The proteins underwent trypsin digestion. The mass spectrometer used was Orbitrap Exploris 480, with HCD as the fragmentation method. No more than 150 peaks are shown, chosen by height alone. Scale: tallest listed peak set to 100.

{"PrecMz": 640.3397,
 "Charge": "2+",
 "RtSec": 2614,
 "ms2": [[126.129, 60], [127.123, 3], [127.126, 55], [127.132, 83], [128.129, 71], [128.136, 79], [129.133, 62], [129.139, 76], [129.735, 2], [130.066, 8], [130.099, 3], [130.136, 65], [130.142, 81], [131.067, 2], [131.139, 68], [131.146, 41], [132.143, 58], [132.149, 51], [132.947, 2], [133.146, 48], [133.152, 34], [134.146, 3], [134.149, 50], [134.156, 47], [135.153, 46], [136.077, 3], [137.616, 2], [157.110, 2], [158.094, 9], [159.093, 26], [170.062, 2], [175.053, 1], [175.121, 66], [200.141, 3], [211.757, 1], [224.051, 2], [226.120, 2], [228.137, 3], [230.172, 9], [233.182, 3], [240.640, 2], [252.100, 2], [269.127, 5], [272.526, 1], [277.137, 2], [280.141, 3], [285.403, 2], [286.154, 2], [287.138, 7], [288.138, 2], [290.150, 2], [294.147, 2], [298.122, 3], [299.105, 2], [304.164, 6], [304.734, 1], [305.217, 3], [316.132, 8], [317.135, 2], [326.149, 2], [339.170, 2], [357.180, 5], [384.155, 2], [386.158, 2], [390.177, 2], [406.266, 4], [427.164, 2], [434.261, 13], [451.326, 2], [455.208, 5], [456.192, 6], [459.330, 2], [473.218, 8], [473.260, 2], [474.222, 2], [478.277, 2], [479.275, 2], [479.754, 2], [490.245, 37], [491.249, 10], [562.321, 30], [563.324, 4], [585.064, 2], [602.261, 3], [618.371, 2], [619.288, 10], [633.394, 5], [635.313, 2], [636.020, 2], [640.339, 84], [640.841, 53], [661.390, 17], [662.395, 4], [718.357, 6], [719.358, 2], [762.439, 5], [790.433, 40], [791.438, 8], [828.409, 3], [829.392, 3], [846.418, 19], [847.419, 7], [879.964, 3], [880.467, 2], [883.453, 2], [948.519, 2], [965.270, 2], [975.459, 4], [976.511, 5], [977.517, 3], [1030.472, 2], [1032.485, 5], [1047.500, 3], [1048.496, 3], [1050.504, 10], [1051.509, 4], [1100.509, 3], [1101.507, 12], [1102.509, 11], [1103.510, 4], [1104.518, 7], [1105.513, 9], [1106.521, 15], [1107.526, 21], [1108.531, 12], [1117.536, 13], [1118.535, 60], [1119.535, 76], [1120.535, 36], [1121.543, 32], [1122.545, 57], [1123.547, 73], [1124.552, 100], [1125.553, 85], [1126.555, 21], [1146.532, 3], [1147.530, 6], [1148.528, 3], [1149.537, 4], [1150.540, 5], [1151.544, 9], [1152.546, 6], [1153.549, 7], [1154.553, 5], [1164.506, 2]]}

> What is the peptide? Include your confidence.
[TMTpro]-EQVEWER
Match confidence: 99%
Other possibilities: none in contention

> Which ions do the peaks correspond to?
175.12 is y1; 304.16 is y2; 490.25 is y3; 619.29 is y4; 718.36 is y5; 846.42 is y6; 434.26 is b1; 562.32 is b2; 661.39 is b3; 790.43 is b4; 976.51 is b5; 157.11 is y1-H2O; 158.09 is y1-NH3; 286.15 is y2-H2O; 287.14 is y2-NH3; 473.22 is y3-NH3; 602.26 is y4-NH3; 828.41 is y6-H2O; 829.39 is y6-NH3; 406.27 is a1; 633.39 is a3; 762.44 is a4; 948.52 is a5; 640.34 is parent 2+; 339.17 is int. QVE-H2O; 357.18 is int. QVE; 159.09 is immonium W; 305.22 is cleaved tag; 126.13 is tag reporter; 127.12 is tag reporter; 127.13 is tag reporter; 127.13 is tag reporter; 128.13 is tag reporter; 128.14 is tag reporter; 129.13 is tag reporter; 129.14 is tag reporter; 130.14 is tag reporter; 130.14 is tag reporter; 131.14 is tag reporter; 131.15 is tag reporter; 132.14 is tag reporter; 132.15 is tag reporter; 133.15 is tag reporter; 133.15 is tag reporter; 134.15 is tag reporter; 134.15 is tag reporter; 134.16 is tag reporter; 135.15 is tag reporter; 474.22 is y3-NH3 M+1; 491.25 is y3 M+1; 563.32 is b2 M+1; 640.84 is parent 2+ M+1; 662.40 is b3 M+1; 719.36 is y5 M+1; 791.44 is b4 M+1; 847.42 is y6 M+1; 977.52 is b5 M+1

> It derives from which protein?
Protein enabled homolog (Enah, Q03173), residues 244 to 250.

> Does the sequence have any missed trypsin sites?
No missed cleavages.

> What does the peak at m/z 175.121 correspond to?
m/z 175.121 corresponds to y1, i.e. the last residue (R), charge 1+.